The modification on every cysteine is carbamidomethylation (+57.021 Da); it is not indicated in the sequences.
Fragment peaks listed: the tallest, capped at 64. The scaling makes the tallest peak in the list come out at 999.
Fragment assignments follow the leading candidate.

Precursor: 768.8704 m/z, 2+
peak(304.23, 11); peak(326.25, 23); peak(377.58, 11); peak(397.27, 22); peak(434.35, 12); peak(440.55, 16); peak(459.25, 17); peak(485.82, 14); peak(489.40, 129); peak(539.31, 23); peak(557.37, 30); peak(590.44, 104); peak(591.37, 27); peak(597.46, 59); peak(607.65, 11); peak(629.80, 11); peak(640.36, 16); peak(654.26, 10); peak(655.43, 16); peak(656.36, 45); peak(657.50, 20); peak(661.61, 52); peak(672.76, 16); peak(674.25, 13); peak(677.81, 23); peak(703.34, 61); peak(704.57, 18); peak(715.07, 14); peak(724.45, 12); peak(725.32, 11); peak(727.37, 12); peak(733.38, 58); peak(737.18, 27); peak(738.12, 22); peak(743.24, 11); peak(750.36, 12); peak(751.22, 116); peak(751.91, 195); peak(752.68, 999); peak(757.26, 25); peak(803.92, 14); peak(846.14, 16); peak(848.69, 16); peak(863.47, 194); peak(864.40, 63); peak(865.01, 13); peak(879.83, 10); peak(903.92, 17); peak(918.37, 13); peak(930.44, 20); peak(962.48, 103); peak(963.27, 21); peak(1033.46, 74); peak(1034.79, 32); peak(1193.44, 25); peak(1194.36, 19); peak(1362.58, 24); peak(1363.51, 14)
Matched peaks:
| m/z | ion |
|---|---|
| 863.47 | y7 |
| 489.40 | y4 |
| 590.44 | y5 |
| 962.48 | y8 |
| 1033.46 | y9 |
| 864.40 | y7 iso1 |
| 703.34 | y6 |
| 597.46 | y10++ |
| 733.38 | y14++ |
| 661.61 | y12++ |
| 656.36 | b8-H2O |
| 557.37 | b7-H2O |
| 591.37 | y5 iso1 |
| 1193.44 | y10 |
| 1362.58 | b14 |
| 326.25 | b5-H2O |
| 657.50 | b8-H2O iso1 |
| 1194.36 | y10 iso1 |
| 1363.51 | b14 iso1 |
What it could be:
1. AGSGACAVCITGKER (0.99)
Modified residues: only the fixed ones | Molecular formula: C60H105N21O22S2 | Error: +5.1 ppm | Intensity explained: 37% | Backbone bonds with an ion: 10 of 14 | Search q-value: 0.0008 | Order not shown by the fragments: G2-S3, G4-A5, G12-E14

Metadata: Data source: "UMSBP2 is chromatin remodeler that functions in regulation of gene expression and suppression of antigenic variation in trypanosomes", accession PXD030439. The biological source of the sample is Trypanosoma brucei. The sample: material: cell lysate; treatment: affinity pull-down with TbUMSBP2 bait; extract: high-salt eluate, SDS-PAGE gel band, tryptic digest. The digesting enzyme was trypsin. For these measurements the instrument was LTQ Orbitrap and fragmentation was done by CID. Fragment tolerance: 0.5 m/z.